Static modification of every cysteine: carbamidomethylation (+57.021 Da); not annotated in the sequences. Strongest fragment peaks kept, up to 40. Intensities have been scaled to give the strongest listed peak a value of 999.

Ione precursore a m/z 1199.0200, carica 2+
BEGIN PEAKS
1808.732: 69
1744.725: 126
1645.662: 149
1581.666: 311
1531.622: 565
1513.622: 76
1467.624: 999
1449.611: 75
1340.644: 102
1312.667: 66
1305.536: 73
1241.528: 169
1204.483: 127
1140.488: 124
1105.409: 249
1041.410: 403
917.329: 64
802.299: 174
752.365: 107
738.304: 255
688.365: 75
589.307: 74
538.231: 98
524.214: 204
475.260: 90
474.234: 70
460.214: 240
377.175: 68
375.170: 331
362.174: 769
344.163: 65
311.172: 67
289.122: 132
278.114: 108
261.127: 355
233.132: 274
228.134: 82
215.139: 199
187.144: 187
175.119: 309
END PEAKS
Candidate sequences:
* TIM[+15.9949]INYNPETVSTDYDM[+15.9949]SDR: high
Modified residues: oxidation on M3 and oxidation on M17; Theoretical neutral mass: 2396.0148 Da
Interpreted peaks: {"y1": 175.119, "a2": 187.144, "b2": 215.139, "internal IN": 228.134, "internal IM[+15.9949]-CO": 233.132, "internal IM[+15.9949]": 261.127, "internal NY": 278.114, "b3-H2O": 344.163, "b3": 362.174, "internal M[+15.9949]IN": 375.170, "y3": 377.175, "y4-CH4SO": 460.214, "b4": 475.260, "y4": 524.214, "internal M[+15.9949]INY": 538.231, "b5": 589.307, "b6-CH4SO": 688.365, "y6-CH4SO": 738.304, "b6": 752.365, "y6": 802.299, "y7": 917.329, "y9-CH4SO": 1041.410, "y9": 1105.409, "y10-CH4SO": 1140.488, "y10": 1204.483, "y11-CH4SO": 1241.528, "y11": 1305.536, "y13-CH4SO": 1467.624, "y13-H2O": 1513.622, "y13": 1531.622, "y14-CH4SO": 1581.666, "y14": 1645.662, "y15-CH4SO": 1744.725, "y15": 1808.732}

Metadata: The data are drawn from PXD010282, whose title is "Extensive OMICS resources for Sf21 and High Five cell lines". Species in the dataset: Spodoptera frugiperda and Trichoplusia ni. Sample conditions: strain: Sf21; material: cells; extract: tryptic peptides, high pH reversed-phase prefractionated; method: MaxQuant Andromeda peak list, HCD FTMS. Proteins were proteolysed with trypsin. Fragment peaks have been charge-reduced to 1+ wherever their charge could be determined.